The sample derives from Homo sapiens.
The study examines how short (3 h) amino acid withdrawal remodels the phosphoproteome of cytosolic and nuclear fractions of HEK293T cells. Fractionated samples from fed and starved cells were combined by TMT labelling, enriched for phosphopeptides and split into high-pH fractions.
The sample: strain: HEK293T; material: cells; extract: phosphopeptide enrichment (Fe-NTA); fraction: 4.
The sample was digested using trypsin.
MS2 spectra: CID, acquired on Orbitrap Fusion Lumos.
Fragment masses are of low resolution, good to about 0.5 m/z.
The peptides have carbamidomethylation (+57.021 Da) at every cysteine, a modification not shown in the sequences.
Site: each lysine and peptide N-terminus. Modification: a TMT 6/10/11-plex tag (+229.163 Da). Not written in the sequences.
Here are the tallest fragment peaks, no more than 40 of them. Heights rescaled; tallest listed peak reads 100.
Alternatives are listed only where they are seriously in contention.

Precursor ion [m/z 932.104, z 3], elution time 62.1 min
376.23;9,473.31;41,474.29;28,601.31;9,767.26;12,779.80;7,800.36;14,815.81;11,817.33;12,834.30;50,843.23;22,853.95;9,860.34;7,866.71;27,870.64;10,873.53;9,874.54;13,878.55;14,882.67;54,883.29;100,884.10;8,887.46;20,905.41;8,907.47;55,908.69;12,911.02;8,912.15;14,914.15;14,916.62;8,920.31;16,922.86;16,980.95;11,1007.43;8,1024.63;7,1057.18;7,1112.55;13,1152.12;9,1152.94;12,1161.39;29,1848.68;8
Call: IMPPVQENDNGNET[Phospho]ESEQPK
ID confidence: fair
Other candidates: IMPPVQENDNGNETES[Phospho]EQPK, speculative
The peaks do not settle the modification site.
What each peak is (first sequence): y1 at 376.23; y2 at 473.31; y3 at 601.31; b5 at 767.26; y12-H3PO4^2+ at 779.80; y5-NH3 at 800.36; y5 at 817.33; b13^2+ at 834.30; b6-NH3 at 878.55; b7-NH3 at 1007.43; b7 at 1024.63; y17^2+ or b18-H3PO4^2+ at 1112.55; y18-H2O^2+ at 1152.12; b14 at 1848.68